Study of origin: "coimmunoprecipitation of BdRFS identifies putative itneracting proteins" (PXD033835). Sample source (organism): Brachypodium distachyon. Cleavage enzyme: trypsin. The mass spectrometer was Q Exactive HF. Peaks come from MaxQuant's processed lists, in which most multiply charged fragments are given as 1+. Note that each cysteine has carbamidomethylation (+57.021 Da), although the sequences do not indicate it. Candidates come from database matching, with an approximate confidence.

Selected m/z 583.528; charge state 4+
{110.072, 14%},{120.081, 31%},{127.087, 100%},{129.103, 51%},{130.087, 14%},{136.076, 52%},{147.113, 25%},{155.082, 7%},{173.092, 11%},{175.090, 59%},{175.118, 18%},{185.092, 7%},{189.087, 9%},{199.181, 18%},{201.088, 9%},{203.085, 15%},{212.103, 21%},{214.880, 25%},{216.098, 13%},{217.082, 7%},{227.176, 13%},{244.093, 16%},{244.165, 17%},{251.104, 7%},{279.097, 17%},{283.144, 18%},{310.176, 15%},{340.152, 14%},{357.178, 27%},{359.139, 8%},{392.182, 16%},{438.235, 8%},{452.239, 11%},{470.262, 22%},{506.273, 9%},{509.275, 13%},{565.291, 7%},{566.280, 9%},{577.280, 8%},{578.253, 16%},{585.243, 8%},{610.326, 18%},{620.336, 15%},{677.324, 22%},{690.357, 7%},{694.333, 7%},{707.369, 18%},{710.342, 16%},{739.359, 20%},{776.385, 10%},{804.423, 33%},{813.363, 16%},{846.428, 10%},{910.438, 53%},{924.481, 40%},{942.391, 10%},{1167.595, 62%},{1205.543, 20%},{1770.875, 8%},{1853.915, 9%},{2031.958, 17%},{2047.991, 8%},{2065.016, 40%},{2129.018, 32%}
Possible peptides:
  AMPNM[Oxidation]LM[Oxidation]FRPADGKETAGAYK (prob. 95%)
Mods: oxidation on M5 and oxidation on M7
Chemical formula: C100H159N27O31S3
Monoisotopic mass: 2330.0857 Da
Share of listed intensity explained: 40%
Backbone bonds with an ion: 10 of 20
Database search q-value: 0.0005
Source protein: transketolase (LOC100837200, I1H1V5)
Taxon: Brachypodium distachyon
Observed mass: 2330.083 Da
Order taken from the database: A1-M2, N4-M5, L6-D12, G13-K14, G18-A19
Peaks accounted for: immonium F 120.081, y(1)-H2O 129.103, y(1)-NH3 130.087, immonium Y 136.076, y(1) 147.113, a(2) 175.090, b(2) 203.085, internal ADG 244.093, y(2) 310.176, internal PNM[Oxidation] 359.139, y(4) 438.235, y(5) 509.275, y(6) 610.326, y(19)^3 710.342, y(7) 739.359, y(9) 924.481, y(16) 1770.875, y(17)-CH4SO 1853.915, y(18) 2031.958, y(19)-CH4SO 2065.016, y(19) 2129.018